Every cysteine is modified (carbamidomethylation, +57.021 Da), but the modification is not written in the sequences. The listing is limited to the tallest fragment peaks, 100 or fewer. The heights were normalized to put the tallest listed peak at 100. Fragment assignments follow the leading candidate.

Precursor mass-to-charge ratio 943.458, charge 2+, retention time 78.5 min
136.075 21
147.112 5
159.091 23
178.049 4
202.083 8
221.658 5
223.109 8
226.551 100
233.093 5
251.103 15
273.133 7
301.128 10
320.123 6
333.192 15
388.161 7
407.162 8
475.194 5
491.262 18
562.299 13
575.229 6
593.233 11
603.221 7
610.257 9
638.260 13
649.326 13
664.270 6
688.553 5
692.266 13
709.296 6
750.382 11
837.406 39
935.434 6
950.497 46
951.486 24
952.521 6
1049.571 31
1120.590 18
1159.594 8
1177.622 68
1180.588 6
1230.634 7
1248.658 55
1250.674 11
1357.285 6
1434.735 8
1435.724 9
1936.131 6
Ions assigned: 136.08 = Y immonium, 147.11 = y1, 159.09 = W immonium, 202.08 = internal SN, 223.11 = a2, 233.09 = b2-H2O, 251.10 = b2, 273.13 = internal NW-CO, 301.13 = internal NW, 320.12 = b3-H2O, 333.19 = y2, 388.16 = internal SNW, 475.19 = internal SSNW, 491.26 = y4, 562.30 = y5, 638.26 = b5, 649.33 = y6, 692.27 = b6-NH3, 709.30 = b6, 750.38 = y7, 837.41 = y8, 950.50 = y9, 1049.57 = y10, 1120.59 = y11, 1159.59 = y12-H2O, 1177.62 = y12, 1230.63 = y13-H2O, 1248.66 = y13, 1434.74 = y14
Best candidate: YSSNWAGAVLSTSAGTWK
Conf.: 0.99
Modifications: none
Chemical formula: C85H124N22O27
Theoretical neutral mass: 1884.9006 Da
From protein: Aspergillopepsin (FOMPIDRAFT_1022551, S8FPQ4)
Neutral mass: 1884.901 Da
Residues the ladder does not order: Y1-S2, S3-N4, G15-T16

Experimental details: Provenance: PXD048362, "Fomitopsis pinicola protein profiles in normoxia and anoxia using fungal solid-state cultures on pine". Source species: Fomitopsis pinicola. The proteins were cleaved with trypsin. The instrument in this experiment was Orbitrap Exploris 480.